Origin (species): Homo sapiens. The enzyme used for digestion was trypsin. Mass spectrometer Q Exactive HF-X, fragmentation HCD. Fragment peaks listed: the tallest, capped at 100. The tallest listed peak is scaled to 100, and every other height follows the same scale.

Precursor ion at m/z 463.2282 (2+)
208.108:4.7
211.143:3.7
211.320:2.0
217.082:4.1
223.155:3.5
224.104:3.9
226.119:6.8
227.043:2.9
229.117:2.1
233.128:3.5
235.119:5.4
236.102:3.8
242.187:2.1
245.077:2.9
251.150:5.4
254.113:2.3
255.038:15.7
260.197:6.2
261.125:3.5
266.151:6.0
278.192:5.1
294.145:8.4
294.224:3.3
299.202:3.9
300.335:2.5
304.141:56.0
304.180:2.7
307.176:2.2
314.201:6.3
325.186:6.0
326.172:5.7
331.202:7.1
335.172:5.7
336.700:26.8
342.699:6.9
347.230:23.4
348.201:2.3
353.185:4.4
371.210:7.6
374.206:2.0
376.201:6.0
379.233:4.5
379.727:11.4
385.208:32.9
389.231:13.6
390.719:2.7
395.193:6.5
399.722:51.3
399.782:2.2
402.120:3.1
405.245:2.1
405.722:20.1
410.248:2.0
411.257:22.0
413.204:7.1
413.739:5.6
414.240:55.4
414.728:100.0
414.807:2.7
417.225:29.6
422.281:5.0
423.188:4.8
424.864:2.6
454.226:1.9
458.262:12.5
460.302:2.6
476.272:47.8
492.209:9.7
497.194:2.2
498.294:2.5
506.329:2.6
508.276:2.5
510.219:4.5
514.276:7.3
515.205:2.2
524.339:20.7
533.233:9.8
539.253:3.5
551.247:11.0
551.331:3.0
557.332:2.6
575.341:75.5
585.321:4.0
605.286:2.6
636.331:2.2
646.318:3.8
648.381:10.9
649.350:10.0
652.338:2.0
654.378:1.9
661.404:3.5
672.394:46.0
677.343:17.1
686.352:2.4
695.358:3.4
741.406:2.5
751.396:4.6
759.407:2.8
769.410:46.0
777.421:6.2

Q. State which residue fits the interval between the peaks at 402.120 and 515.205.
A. Spacing 113.085 -> leucine or isoleucine (L/I), residue mass 113.084.

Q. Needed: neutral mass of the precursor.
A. In daltons, 924.442, from (m/z − 1.00728) × 2.

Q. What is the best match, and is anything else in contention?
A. S[Phospho]PHIPYK[Label:2H(4)], almost certain, 99%

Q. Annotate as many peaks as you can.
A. 314.201: y2 | 411.257: y3 | 524.339: y4 | 661.404: y5 | 331.202: y5++ | 379.727: y6++ | 402.120: b3 | 515.205: b4 | 506.329: y4-H2O | 371.210: y6-NH3++ | 304.141: b3-H3PO4 | 417.225: b4-H3PO4 | 497.194: b4-H2O | 514.276: b5-H3PO4 | 677.343: b6-H3PO4 | 414.240: p-H3PO4++ | 454.226: p-H2O++ | 348.201: int(PHI) | 374.206: int(IPY)